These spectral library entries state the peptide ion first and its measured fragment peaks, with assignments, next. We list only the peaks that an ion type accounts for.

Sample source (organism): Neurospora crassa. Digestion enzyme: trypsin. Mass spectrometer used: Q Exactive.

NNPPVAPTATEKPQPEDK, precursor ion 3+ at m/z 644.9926
101.071	68	immonium Q
129.102	999	y1-H2O
130.086	169	y1-NH3
147.113	347	y1
212.067	447	b2-NH3
229.094	386	b2
262.139	224	y2
268.165	214	int(PVA)
294.181	194	int(PPV)
309.119	61	b3-NH3
365.219	363	int(PPVA)
488.235	603	y4
536.614	62	y15+++
568.961	250	y16+++
670.834	322	y12++
706.357	330	y13++
713.344	546	y6
804.408	242	y15++
841.436	83	y7
852.939	303	y16++
1071.523	82	y9
1340.652	260	y12
ID confidence: 99%